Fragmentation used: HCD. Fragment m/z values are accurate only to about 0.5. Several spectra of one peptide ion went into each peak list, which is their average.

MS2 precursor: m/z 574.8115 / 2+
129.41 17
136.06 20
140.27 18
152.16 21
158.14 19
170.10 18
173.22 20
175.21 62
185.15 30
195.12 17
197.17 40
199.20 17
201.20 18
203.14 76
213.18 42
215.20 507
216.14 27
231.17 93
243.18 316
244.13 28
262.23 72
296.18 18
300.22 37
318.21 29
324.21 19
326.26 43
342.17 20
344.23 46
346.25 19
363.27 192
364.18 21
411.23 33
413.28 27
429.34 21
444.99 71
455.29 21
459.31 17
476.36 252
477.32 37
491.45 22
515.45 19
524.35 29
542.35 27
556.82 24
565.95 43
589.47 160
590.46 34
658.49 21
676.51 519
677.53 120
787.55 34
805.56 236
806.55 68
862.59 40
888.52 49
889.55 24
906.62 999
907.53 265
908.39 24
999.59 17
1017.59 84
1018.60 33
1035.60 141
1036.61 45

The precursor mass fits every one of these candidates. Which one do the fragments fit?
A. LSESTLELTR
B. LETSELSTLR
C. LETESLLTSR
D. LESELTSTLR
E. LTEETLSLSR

C fits best. b and y ions matched: 3 for A, 8 for B, 11 for C, 6 for D and 7 for E.

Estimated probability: 99%
Interpreted peaks:
175.21: y1
215.20: a2
243.18: b2
262.23: y2
326.26: b3-H2O
344.23: b3
363.27: y3
364.18: y3 iso1
455.29: b4-H2O
476.36: y4
477.32: y4 iso1
542.35: b5-H2O
565.95: p-H2O^2
589.47: y5
590.46: y5 iso1
658.49: y6-H2O
676.51: y6
677.53: y6 iso1
787.55: y7-H2O
805.56: y7
806.55: y7 iso1
888.52: y8-H2O
906.62: y8
907.53: y8 iso1
1017.59: y9-H2O
1035.60: y9
1036.61: y9 iso1